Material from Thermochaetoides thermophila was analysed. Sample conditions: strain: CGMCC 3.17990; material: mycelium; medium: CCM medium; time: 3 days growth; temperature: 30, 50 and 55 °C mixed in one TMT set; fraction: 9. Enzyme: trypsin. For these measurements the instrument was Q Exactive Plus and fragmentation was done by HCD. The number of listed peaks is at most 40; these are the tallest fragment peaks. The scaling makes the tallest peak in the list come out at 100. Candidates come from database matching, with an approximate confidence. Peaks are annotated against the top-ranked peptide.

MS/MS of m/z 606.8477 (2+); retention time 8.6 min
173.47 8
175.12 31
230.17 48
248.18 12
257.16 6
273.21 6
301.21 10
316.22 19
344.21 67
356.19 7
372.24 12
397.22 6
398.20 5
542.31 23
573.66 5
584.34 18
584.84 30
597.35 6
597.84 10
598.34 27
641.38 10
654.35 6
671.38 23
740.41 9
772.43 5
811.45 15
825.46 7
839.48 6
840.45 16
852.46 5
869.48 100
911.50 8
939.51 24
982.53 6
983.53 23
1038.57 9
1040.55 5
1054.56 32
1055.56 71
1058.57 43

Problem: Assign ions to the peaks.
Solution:
175.12,y1+
230.17,intact tag
257.16,y2-NH3+
316.22,a1+
344.21,b1+
398.20,internal PTAQ
542.31,b3+
597.84,precursor-H2O++
598.34,precursor-NH3++
654.35,y6-NH3+
671.38,y6+
740.41,b5+
772.43,y7+
811.45,b6+
852.46,y8-NH3+
869.48,y8+
939.51,b7+
1038.57,b8+

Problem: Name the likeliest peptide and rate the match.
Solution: [+229.1629]-NPTPTAQVR 0.99